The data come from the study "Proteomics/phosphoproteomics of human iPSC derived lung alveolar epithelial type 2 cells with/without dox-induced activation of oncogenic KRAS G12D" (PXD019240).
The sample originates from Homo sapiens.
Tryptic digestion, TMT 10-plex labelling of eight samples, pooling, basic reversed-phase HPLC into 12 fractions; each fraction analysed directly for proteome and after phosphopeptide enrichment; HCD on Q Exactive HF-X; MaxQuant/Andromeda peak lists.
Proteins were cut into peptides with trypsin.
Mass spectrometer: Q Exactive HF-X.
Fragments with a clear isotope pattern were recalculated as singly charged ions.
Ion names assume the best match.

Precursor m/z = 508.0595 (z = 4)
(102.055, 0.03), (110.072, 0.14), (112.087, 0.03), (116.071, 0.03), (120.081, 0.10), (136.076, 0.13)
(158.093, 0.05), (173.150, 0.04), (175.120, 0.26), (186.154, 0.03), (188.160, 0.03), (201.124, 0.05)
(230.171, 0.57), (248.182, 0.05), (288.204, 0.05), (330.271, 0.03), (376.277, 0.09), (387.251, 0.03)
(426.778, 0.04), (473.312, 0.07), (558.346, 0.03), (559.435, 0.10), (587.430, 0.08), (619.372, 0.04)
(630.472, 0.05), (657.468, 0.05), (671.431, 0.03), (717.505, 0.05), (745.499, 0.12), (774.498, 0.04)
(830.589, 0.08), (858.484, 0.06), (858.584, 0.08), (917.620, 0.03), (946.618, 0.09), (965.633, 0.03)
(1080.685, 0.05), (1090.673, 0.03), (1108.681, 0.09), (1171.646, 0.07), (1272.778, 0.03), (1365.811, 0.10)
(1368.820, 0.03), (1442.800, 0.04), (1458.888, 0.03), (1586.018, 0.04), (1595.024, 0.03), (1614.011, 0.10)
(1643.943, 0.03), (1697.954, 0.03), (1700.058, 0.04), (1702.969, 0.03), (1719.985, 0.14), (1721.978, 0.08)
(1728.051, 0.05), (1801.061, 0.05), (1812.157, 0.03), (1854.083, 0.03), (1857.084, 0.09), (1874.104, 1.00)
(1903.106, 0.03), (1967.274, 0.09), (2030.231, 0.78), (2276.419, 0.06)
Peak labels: 230.171 tag ion | 175.120 y1 | 136.076 Y immonium | 745.499 b3 | 120.081 F immonium | 559.435 a1 | 1108.681 b6 | 858.584 b4 | 830.589 a4 | 587.430 b1 | 473.312 b5++ | 1171.646 y7 | 1080.685 a6 | 630.472 a2 | 717.505 a3 | 158.093 y1-NH3 | 1442.800 y10 | 619.372 b7-H2O++ | 112.087 R-NH3 immonium | 1090.673 b6-H2O
Candidate sequences:
- [TMT6plex]-K[TMT6plex]ASISYFK[TMT6plex]NQR, probability 0.99
Mods: a TMT 6/10/11-plex tag on the N-terminus, a TMT 6/10/11-plex tag on K1 and a TMT 6/10/11-plex tag on K8; Chemical formula: C84[13C]12H156N21[15N]3O23; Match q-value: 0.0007; Observed mass: 2028.209 Da; Order taken from the database: A2-S3, F7-Q10